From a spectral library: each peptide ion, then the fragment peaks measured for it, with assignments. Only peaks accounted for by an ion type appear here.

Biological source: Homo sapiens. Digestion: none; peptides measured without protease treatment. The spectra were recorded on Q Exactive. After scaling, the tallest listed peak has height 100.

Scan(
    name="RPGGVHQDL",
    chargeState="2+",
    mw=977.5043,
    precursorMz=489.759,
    mz_array=[132.1017, 247.1309, 254.1610, 357.1763, 375.1858, 415.2067, 439.2785, 467.2723, 480.7578, 512.2452, 576.3369, 604.3330, 650.3359, 732.3928, 830.3903, 847.4125],
    intensity_array=[5, 2, 3, 12, 5, 3, 8, 19, 8, 5, 25, 83, 5, 47, 17, 100],
    label=["y1", "y2", "b2", "y3-18", "y3", "b8-18^2+", "a5", "b5", "parent-18^2+", "y4", "a6", "b6", "y6-18", "b7", "b8-17", "b8"]
)
ID confidence: secure